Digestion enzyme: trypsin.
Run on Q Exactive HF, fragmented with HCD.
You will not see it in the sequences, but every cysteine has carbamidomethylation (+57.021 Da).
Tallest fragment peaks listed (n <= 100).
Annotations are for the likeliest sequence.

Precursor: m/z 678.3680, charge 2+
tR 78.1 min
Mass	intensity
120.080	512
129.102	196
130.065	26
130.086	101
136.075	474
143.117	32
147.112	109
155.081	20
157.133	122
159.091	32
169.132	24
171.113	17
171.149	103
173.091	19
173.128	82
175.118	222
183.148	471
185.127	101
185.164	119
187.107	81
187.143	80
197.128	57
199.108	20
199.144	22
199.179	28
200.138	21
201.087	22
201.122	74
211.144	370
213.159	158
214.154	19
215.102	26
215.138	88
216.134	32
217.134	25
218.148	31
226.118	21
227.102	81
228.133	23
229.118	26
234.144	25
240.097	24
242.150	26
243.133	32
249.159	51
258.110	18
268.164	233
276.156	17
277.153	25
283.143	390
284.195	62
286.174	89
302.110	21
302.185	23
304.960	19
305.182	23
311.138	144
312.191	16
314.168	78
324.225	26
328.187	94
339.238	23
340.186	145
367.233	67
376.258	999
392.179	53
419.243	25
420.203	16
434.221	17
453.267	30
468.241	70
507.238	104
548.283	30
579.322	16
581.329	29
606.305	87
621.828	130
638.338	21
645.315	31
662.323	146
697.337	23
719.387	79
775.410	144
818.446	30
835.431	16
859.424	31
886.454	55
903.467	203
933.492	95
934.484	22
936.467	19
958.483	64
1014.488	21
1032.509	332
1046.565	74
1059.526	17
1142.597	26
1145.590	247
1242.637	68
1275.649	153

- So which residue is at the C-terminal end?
  It is arginine (R).

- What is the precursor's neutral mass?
  It is 1354.721 Da, since (m/z − 1.00728) × 2 gives that value.

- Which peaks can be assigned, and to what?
  y1 +R	175.118
y3 +ML	419.243
y4 +E	548.283
y5 +N	662.323
y6 +L	775.410
y7 +Q	903.467
y8 +E	1032.509
y9 +L	1145.590
y10 +P	1242.637
y10^2	621.828
b2 +LP	211.144
b3 +L	324.225
b4 +E	453.267
b5 +Q	581.329
y7-NH3	886.454
y8-H2O	1014.488
a2	183.148
internal-PLE	340.186
internal-PLEQ	468.241

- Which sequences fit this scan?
  #1 LPLEQLNEMLR, 99%

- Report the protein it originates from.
  DNA annealing helicase and endonuclease ZRANB3 (Zranb3, Q6NZP1), residues 989 to 999.

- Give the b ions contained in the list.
  b2, b3, b4 and b5.

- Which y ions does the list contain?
  y1, y3, y4, y5, y6, y7, y8, y9 and y10.

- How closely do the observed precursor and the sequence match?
  Theory gives m/z 678.3712; the error is then -4.7 ppm.